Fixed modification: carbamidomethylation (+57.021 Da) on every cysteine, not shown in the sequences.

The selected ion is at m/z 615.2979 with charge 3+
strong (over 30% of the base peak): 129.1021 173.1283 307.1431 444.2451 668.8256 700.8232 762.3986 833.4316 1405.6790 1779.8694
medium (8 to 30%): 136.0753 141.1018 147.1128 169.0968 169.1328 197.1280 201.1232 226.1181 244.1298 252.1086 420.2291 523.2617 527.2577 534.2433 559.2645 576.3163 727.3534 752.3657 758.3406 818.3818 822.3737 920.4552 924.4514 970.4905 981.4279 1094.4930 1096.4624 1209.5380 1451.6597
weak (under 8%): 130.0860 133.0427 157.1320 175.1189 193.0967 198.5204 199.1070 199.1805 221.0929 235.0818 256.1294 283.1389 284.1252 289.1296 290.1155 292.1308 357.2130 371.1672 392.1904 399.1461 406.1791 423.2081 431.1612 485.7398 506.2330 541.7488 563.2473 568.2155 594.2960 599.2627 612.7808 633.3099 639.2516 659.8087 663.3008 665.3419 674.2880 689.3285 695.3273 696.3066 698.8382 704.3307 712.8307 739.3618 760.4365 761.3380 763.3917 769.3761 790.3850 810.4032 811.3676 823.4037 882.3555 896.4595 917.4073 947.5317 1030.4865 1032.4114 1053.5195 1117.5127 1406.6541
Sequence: SLKDPADM[+15.9949]HAWGVLCK
ID confidence: 0.99
Modified residues: oxidation on M8 | Chemical formula: C80H126N22O24S2 | Monoisotopic mass: 1842.8757 Da | Mass error: -2.1 ppm | Matched intensity: 57% | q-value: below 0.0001 | Protein match: U-box domain-containing protein (SMACR_04077, A0A8S8ZK50) | Location: 965-980 | Species: Sordaria macrospora
Annotated peaks:
y1	147.1128
y2	307.1431
y3	420.2291
y5	576.3163
y6	762.3986
y7	833.4316
y8	970.4905
y9	1117.5127
y9++	559.2645
y12++	700.8232
y13++	758.3406
b2	201.1232
b4	444.2451
b7	727.3534
b9++	506.2330
b10++	541.7488
b12++	663.3008
b13++	712.8307
b14++	769.3761
y1-H2O	129.1021
y1-NH3	130.0860
y2-NH3	290.1155
y12-CH4SO++	668.8256
b8-CH4SO	810.4032
b13-H2O	1406.6541
b13-NH3++	704.3307
a2	173.1283
int(PA-CO)	141.1018
int(PA)	169.0968
int(KD)	244.1298
int(DPA)	284.1252
int(LKD)	357.2130
int(PADM[+15.9949])	431.1612
int(PADM[+15.9949]H)	568.2155
int(PADM[+15.9949]HA)	639.2516
imm C(cam)	133.0427

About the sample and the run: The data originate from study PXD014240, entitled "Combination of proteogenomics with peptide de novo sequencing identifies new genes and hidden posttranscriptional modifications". The sample material stems from Sordaria macrospora. The sample: strain: R19027 (wild type); genotype: wild type; genome: PRJNA391581; material: mycelium; time: 7 days; medium: BMM liquid medium; method: trypsin digestion, pH 8. Proteins were subjected to digestion with trypsin.